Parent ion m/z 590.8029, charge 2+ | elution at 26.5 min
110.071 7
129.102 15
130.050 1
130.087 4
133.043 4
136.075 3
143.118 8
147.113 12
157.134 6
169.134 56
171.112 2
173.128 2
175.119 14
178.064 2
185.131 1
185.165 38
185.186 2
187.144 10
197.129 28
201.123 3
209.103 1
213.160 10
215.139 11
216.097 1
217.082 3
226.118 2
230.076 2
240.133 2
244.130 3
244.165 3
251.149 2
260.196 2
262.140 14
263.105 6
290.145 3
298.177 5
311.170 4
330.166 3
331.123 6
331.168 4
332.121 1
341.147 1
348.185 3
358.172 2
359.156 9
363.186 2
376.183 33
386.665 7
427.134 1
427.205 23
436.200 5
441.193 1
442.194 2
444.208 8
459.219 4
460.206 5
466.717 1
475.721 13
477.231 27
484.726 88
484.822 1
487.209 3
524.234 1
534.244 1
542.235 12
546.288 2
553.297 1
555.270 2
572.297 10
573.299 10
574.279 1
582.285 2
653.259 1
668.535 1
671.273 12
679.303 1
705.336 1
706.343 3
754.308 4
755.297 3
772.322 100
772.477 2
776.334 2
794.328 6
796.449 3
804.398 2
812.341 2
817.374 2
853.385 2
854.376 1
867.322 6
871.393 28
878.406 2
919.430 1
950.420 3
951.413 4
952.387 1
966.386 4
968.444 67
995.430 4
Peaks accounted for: 175.119 (y(1)), 290.145 (y(2)), 427.205 (y(3)), 542.235 (y(4)), 671.273 (y(5)), 772.322 (y(6)), 386.665 (y(6)(2+)), 871.393 (y(7)), 436.200 (y(7)(2+)), 968.444 (y(8)), 484.726 (y(8)(2+)), 213.160 (b(2)), 653.259 (y(5)-H2O), 754.308 (y(6)-H2O), 755.297 (y(6)-NH3), 853.385 (y(7)-H2O), 951.413 (y(8)-NH3), 475.721 (y(8)-H2O(2+)), 185.165 (a(2)), 582.285 (precursor-NH3(2+)), 169.134 (int(VP-CO)), 173.128 (int(VT-CO)), 197.129 (int(VP)), 201.123 (int(VT)), 298.177 (int(PVT)), 330.166 (int(VTE)), 679.303 (int(PVTEDH)), 110.071 (H immonium)
Putative IDs:
1. LVPVTEDHDR: firm
PTMs: none
Matched intensity: 63%
Backbone bonds with an ion: 8 of 9
Protein: Flavin reductase (NADPH) (blvrb, A0A8M1N0W6)
Location: 126-135
Measured neutral mass: 1179.591 Da

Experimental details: Origin (species): Danio rerio. Sample details: material: gut; genotype: wild type. The digestion used trypsin. The instrument in this experiment was Orbitrap Exploris 480; ions were fragmented by HCD.